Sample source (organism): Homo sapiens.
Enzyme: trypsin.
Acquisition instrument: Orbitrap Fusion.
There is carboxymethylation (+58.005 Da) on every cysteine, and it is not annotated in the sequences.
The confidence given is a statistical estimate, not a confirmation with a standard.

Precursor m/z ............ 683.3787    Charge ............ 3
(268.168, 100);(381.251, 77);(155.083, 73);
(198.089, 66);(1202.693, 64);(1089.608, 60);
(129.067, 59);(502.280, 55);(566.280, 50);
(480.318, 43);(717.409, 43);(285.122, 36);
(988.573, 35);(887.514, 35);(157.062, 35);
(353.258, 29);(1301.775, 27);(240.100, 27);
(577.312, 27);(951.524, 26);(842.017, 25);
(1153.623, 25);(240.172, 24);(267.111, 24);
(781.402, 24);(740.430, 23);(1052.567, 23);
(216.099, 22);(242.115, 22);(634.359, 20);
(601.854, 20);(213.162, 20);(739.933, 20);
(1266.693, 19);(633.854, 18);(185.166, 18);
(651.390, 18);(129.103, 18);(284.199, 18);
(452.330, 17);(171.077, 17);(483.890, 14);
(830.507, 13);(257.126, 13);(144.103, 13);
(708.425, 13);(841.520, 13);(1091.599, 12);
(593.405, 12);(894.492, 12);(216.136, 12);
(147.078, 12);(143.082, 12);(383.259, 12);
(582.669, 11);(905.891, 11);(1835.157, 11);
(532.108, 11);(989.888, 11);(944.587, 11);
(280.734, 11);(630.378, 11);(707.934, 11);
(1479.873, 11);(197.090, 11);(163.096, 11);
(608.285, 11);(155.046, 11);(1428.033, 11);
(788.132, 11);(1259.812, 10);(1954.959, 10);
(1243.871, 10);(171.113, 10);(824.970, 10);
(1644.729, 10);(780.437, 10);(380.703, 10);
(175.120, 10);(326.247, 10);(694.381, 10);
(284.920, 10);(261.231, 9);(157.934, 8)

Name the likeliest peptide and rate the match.
GASSPGILVLTTGLSKPFM(ox)R (confident, 99%)

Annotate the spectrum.
268.168 int. PGI; 381.251 int. PGIL; 198.089 b3-H2O; 129.067 b2; 502.280 y4-CH4SO; 566.280 y4; 717.409 y6-CH4SO; 285.122 b4-H2O; 988.573 y9-CH4SO; 887.514 y8-CH4SO; 1301.775 y12-CH4SO; 577.312 y10++; 951.524 y8; 1153.623 y10; 781.402 y6; 740.430 y13++ isotope; 1052.567 y9; 216.099 b3; 242.115 int. SPG; 634.359 y11++ isotope; 601.854 y11-CH4SO++; 739.933 y13++; 1266.693 y11; 633.854 y11++; 284.199 int. GIL; 593.405 int. PGILVL; 894.492 y7; 630.378 y5-CH4SO; 707.934 y13-CH4SO++; 824.970 y15++; 175.120 y1; 326.247 int. ILV; 694.381 y5

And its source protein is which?
Rho guanine nucleotide exchange factor 7 (ARHGEF7, Q14155), residues 390 to 409.

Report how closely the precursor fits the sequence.
theoretical_mz=683.3785; error=+0.3 ppm.

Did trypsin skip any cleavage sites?
Count: 0.

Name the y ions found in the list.
y1, y4, y5, y6, y7, y8, y9, y10, y11, y13 and y15.